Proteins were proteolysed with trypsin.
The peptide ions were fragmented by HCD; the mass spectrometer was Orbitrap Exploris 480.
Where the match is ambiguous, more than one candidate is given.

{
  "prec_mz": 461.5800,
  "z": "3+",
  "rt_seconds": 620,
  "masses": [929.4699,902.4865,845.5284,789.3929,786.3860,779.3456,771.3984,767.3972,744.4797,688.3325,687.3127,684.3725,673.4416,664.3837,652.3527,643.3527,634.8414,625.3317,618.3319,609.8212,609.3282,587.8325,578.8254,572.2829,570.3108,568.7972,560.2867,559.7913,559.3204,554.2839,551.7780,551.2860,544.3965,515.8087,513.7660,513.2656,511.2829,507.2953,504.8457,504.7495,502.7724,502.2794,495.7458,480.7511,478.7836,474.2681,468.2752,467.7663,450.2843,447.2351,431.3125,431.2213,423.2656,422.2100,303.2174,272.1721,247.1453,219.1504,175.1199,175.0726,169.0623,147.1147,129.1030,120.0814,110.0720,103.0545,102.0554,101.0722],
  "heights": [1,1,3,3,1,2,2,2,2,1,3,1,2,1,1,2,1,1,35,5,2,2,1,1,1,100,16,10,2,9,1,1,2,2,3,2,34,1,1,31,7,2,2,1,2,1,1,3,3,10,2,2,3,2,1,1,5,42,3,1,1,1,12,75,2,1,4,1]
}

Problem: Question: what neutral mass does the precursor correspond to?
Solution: In daltons, 1381.718, from (m/z − 1.00728) × 3.

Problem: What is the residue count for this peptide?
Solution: Peptide length = 12 residues.

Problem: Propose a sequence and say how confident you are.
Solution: FVDSGGRVDRFK, 99%

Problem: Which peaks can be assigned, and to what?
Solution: 120.0814 [imm. F]; 129.1030 [y1-H2O]; 147.1147 [y1]; 219.1504 [a2]; 247.1453 [b2]; 450.2843 [y3]; 467.7663 [y8²⁺]; 502.2794 [y9-H2O²⁺]; 502.7724 [y9-NH3²⁺]; 511.2829 [y9²⁺]; 559.7913 [y10-H2O²⁺]; 560.2867 [y10-NH3²⁺]; 568.7972 [y10²⁺]; 609.3282 [y11-H2O²⁺]; 609.8212 [y11-NH3²⁺]; 618.3319 [y11²⁺]; 664.3837 [y5]
Likely co-fragmented peptide: VTKEETTIVEGSGQTAEIKKR (5+), giving 175.1199 [y1]; 303.2174 [y2]; 431.3125 [y3]; 544.3965 [y4]; 673.4416 [y5]; 744.4797 [y6]; 845.5284 [y7]; 902.4865 [b8]